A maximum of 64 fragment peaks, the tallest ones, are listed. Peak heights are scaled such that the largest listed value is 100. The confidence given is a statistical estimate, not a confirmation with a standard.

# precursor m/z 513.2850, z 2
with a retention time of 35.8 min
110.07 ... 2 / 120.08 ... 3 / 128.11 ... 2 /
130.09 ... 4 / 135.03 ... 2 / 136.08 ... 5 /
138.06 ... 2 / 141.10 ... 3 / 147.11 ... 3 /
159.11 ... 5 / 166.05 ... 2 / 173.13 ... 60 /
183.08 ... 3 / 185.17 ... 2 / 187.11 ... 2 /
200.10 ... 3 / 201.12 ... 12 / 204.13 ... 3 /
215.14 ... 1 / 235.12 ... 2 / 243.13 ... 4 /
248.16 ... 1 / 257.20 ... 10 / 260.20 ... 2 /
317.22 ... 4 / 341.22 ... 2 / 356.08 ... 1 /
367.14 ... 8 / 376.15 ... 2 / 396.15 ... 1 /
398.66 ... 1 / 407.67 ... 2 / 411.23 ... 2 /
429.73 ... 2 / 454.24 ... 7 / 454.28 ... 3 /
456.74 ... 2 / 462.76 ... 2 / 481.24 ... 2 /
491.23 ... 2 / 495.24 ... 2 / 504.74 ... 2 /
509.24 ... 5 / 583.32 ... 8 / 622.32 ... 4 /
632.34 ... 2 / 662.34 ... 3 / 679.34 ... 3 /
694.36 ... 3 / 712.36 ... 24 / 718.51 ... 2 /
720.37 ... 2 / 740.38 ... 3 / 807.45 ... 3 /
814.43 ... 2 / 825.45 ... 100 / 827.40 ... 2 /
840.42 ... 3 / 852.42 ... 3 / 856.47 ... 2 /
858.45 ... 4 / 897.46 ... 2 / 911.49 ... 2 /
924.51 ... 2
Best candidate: TVIEEHLGK
Estimated confidence: 99%
Modifications: none
Calculated mass: 1024.5553 Da
Precursor error: +0.1 ppm
Share of listed intensity explained: 67%
Bond coverage: 8 of 8
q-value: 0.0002
From protein: Ribosomal protein uL30-like (RPL7L1, Q6DKI1)
Position in protein: 180-188
Precursor neutral mass: 1024.555 Da
Peak assignments:
110.07 ... 2 "imm(H)" / 120.08 ... 3 "unknown" / 128.11 ... 2 "unknown" /
130.09 ... 4 "y1-NH3" / 135.03 ... 2 "unknown" / 136.08 ... 5 "unknown" /
138.06 ... 2 "unknown" / 141.10 ... 3 "unknown" / 147.11 ... 3 "y1" /
159.11 ... 5 "unknown" / 166.05 ... 2 "unknown" / 173.13 ... 60 "a2" /
183.08 ... 3 "unknown" / 185.17 ... 2 "unknown" / 187.11 ... 2 "y2-NH3" /
200.10 ... 3 "unknown" / 201.12 ... 12 "b2" / 204.13 ... 3 "y2" /
215.14 ... 1 "internal-IE-CO" / 235.12 ... 2 "unknown" / 243.13 ... 4 "internal-IE" /
248.16 ... 1 "unknown" / 257.20 ... 10 "unknown" / 260.20 ... 2 "unknown" /
317.22 ... 4 "y3" / 341.22 ... 2 "unknown" / 356.08 ... 1 "unknown" /
367.14 ... 8 "unknown" / 376.15 ... 2 "unknown" / 396.15 ... 1 "internal-EEH" /
398.66 ... 1 "unknown" / 407.67 ... 2 "unknown" / 411.23 ... 2 "unknown" /
429.73 ... 2 "unknown" / 454.24 ... 7 "unknown" / 454.28 ... 3 "y4" /
456.74 ... 2 "unknown" / 462.76 ... 2 "y8²⁺" / 481.24 ... 2 "unknown" /
491.23 ... 2 "unknown" / 495.24 ... 2 "unknown" / 504.74 ... 2 "unknown" /
509.24 ... 5 "internal-IEEH" / 583.32 ... 8 "y5" / 622.32 ... 4 "unknown" /
632.34 ... 2 "unknown" / 662.34 ... 3 "unknown" / 679.34 ... 3 "unknown" /
694.36 ... 3 "y6-H2O" / 712.36 ... 24 "y6" / 718.51 ... 2 "unknown" /
720.37 ... 2 "unknown" / 740.38 ... 3 "unknown" / 807.45 ... 3 "y7-H2O" /
814.43 ... 2 "unknown" / 825.45 ... 100 "y7" / 827.40 ... 2 "unknown" /
840.42 ... 3 "unknown" / 852.42 ... 3 "unknown" / 856.47 ... 2 "unknown" /
858.45 ... 4 "unknown" / 897.46 ... 2 "unknown" / 911.49 ... 2 "unknown" /
924.51 ... 2 "y8"

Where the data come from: Taxon: Homo sapiens. Experimental condition: material: primary tumor tissue (colon); clinical group: colorectal adenocarcinoma; extract: HLA class I peptides (W6/32 immunoprecipitation). Peptides analyzed as is, no protease digest. Instrument = Orbitrap Ascend.